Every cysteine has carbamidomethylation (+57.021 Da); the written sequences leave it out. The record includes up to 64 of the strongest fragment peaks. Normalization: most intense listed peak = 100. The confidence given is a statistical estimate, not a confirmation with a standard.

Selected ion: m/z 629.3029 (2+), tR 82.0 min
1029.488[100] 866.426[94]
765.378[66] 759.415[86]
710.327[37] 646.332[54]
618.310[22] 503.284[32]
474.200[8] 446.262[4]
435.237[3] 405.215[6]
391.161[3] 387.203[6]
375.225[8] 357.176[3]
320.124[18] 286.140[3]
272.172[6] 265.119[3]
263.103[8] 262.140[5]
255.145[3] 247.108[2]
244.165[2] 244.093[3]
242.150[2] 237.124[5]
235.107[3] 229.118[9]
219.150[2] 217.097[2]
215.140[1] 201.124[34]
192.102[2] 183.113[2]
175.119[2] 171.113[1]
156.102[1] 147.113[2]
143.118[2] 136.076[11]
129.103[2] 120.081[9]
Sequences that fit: {"DIYTFDGALN(deam)K": "99%"}
Modified residues: deamidation on N10; Calculated mass: 1256.5925 Da; Error: -1.0 ppm; Matched intensity: 66%; Cleavages seen: 9 of 10; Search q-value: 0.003; Protein match: Leukocyte surface antigen CD47 (CD47, Q08722); Position in protein: 64-74
Fragment assignments: 120.08 Imm-F, 129.10 y1-H2O, 136.08 Imm-Y, 147.11 y1, 201.12 a2, 229.12 b2, 235.11 int. FD-CO, 237.12 int. YT-CO, 242.15 int. GAL, 244.09 int. DGA, 247.11 int. YT-H2O, 262.14 y2, 263.10 int. FD, 265.12 int. YT, 320.12 int. FDG, 357.18 int. DGAL, 375.23 y3, 391.16 int. FDGA, 446.26 y4, 503.28 y5, 618.31 y6, 765.38 y7, 866.43 y8, 1029.49 y9

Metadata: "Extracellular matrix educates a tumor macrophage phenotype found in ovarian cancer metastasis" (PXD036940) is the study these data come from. The specimen is from Homo sapiens. The proteins underwent trypsin digestion. Acquisition was done on Q Exactive.